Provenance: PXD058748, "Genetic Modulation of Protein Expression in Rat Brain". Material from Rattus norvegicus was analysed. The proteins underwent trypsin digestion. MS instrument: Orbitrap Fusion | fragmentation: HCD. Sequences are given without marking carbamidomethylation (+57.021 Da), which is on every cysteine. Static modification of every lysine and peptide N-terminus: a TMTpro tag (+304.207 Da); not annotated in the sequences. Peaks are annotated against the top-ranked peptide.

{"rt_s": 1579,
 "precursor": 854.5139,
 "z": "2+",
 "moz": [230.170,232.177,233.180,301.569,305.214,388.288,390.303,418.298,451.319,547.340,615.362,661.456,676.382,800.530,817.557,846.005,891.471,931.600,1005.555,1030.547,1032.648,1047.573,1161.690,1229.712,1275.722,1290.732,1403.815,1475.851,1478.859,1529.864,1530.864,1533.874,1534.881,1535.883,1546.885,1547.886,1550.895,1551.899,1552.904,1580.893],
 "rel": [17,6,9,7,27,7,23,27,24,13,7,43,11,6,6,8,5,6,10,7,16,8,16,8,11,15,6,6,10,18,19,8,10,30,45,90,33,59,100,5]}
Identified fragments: 451.319 y1; 661.456 y3; 817.557 y4; 931.600 y5; 1032.648 y6; 1161.690 y7; 1290.732 y8; 418.298 b1; 547.340 b2; 676.382 b3; 891.471 b5; 1047.573 b6; 800.530 y4-NH3; 1030.547 b6-NH3; 390.303 a1; 846.005 parent-NH3++; 305.214 cleaved tag
Plausible peptides: {"IEETNRPLK": "99%"}
Calculated mass: 1707.0176 Da; Precursor mass error: -2.6 ppm; Matched intensity: 33%; Cleavages seen: 7 of 8; Organism: Rattus norvegicus; Observed mass: 1707.013 Da; Residues whose order the peaks leave open: P7-L8